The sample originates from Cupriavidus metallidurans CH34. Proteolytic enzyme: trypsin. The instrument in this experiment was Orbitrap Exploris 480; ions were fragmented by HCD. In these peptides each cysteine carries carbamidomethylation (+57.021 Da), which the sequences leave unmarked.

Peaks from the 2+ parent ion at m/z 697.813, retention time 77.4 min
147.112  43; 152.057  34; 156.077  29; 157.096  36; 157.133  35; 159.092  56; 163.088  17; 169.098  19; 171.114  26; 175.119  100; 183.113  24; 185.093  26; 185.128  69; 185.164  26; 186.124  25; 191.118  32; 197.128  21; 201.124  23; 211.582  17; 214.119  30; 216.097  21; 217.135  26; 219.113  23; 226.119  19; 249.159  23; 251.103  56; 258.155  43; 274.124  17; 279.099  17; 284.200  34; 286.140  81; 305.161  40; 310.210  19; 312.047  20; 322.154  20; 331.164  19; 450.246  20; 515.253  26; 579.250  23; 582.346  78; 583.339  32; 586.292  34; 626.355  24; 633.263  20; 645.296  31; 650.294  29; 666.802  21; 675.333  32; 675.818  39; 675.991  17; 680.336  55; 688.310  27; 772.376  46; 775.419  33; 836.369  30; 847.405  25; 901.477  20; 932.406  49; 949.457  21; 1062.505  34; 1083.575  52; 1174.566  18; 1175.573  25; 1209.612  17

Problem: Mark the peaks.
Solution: 175.119 (y1 +R), 322.154 (y2 +M[+15.9949]), 579.250 (y5 +AAD), 650.294 (y6 +A), 836.369 (y7 +W), 171.114 (b2 +IG), 286.140 (b3 +D), 258.155 (y2-64), 515.253 (y5-64), 586.292 (y6-64), 633.263 (y6-17), 772.376 (y7-64), 932.406 (y8-64), 159.092 (imm W)

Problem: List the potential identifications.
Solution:
* IGDLCWAAADM[+15.9949]R (0.99)

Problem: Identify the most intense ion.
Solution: The signal at m/z 175.119 is annotated y1: the last residue (R), charge 1+.